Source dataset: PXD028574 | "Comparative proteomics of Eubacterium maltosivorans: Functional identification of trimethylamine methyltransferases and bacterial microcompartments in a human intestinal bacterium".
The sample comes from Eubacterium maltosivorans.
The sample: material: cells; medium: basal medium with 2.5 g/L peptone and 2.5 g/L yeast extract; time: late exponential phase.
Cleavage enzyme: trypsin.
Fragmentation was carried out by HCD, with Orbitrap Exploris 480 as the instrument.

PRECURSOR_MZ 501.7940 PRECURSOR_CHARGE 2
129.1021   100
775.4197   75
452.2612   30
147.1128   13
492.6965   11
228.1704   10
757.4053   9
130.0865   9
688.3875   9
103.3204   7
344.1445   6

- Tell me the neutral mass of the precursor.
  1001.573 Da, from (m/z − 1.00728) × 2.

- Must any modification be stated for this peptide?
  No.

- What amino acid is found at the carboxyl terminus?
  K, that is, lysine.

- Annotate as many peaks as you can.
  y1 = 147.1128 | y6 = 688.3875 | y7 = 775.4197 | y8^2 = 452.2612 | b2 = 228.1704 | b7 = 757.4053 | y1-H2O = 129.1021 | y1-NH3 = 130.0865 | int. VED = 344.1445

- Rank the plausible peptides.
  1. VKSVEDVVK (confident)

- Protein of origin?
  Polyribonucleotide nucleotidyltransferase (pnp, A0A4P9C4Q7), residues 655 to 663.